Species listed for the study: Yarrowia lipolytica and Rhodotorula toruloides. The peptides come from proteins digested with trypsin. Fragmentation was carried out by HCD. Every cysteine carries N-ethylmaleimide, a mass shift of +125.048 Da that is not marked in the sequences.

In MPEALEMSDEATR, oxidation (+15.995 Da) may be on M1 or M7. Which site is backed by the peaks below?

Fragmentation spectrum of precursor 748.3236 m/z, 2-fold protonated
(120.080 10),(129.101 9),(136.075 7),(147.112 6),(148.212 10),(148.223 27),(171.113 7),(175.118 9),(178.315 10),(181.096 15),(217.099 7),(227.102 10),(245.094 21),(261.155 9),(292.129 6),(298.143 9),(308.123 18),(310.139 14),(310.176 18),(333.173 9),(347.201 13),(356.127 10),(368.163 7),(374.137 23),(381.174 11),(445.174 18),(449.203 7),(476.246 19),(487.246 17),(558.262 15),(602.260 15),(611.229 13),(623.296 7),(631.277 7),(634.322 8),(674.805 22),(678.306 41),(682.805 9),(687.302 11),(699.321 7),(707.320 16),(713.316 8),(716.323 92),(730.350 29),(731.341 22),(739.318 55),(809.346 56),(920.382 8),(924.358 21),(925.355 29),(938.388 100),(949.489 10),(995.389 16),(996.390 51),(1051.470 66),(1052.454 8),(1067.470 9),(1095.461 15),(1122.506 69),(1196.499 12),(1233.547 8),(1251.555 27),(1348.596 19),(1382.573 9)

M1, not M7, is consistent with y8 at 938.388, y9 at 1051.470 and y10 at 1122.506. With the modification at M1, the peptide reads M[+15.9949]PEALEMSDEATR.

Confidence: 99%
What each peak is: y1 (175.118); b2-CH4SO (181.096); a2 (217.099); internal PE (227.102); b2 (245.094); b3-CH4SO (310.139); y3 (347.201); b3-H2O (356.127); b3 (374.137); b4-CH4SO (381.174); b4 (445.174); y4 (476.246); b5 (558.262); y12++ (674.805); y6 (678.306); b6 (687.302); precursor-CH4SO++ (716.323); precursor-H2O++ (739.318); y7 (809.346); y8-H2O (920.382); y8 (938.388); y9 (1051.470); y10 (1122.506); y11-H2O (1233.547); y11 (1251.555); y12 (1348.596)